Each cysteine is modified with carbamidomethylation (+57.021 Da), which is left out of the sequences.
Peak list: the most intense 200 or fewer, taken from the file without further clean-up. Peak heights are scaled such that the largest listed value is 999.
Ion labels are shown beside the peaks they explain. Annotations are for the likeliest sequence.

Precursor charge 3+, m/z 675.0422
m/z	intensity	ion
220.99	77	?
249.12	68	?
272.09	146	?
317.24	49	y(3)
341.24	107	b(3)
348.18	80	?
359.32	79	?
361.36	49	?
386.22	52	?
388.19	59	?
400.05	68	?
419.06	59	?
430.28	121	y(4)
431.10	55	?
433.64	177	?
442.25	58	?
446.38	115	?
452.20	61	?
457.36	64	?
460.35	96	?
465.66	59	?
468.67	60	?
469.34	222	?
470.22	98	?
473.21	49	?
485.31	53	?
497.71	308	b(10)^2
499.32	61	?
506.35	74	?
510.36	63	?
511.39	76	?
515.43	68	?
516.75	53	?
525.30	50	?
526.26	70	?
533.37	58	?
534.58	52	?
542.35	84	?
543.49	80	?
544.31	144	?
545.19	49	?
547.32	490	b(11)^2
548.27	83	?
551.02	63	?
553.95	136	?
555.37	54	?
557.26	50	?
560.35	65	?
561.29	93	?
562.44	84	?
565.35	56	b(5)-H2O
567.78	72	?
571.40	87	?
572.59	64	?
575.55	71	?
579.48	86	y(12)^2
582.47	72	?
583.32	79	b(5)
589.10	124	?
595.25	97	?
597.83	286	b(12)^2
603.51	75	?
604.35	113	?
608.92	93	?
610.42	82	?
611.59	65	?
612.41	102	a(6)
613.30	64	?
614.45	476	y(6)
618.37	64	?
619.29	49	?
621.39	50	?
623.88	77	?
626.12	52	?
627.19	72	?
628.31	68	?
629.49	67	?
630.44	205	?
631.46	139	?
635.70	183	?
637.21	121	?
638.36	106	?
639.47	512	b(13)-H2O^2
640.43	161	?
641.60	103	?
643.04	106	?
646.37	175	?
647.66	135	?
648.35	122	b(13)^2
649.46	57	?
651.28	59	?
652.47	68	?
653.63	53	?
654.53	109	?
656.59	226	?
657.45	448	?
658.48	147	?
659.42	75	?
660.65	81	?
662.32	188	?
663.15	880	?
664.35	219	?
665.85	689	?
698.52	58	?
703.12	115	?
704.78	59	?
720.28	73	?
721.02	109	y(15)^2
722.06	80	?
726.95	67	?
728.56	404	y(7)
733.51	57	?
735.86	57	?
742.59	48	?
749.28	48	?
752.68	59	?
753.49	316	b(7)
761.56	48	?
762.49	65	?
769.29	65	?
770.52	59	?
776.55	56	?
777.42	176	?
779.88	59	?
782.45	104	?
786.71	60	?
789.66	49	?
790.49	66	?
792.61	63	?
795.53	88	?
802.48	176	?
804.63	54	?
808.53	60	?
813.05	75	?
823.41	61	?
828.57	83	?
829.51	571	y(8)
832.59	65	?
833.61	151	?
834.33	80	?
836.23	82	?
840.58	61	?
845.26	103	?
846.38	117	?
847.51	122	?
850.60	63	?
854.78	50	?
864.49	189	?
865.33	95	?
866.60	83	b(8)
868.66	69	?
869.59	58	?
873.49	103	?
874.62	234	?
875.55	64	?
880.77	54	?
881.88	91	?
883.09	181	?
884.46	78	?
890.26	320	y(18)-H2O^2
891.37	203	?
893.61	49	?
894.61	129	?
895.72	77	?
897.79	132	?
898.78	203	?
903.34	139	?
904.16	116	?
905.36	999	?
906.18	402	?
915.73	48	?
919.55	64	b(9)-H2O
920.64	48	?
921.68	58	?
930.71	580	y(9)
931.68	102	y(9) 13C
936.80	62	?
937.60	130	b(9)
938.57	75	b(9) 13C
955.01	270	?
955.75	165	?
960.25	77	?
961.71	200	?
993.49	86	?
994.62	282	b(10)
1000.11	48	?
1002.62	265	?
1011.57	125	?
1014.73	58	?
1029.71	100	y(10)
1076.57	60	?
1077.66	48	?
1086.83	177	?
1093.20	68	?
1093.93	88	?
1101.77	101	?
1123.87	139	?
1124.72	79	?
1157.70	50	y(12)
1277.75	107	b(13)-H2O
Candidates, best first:
  (+26)-EANELGILAGVTTNPSLVAK: 0.80
Measured neutral mass: 2022.105 Da

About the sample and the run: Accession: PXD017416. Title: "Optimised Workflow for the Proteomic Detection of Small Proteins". The sample analysed here came from Bacillus subtilis subsp. subtilis str. 168. Sample conditions: strain: 168 trp+; material: cells; extract: trypsin digest; method: LTQ Orbitrap Elite, CID. Digestion of the proteins employed trypsin. Fragmentation by CID. Fragment m/z values are accurate only to about 0.5.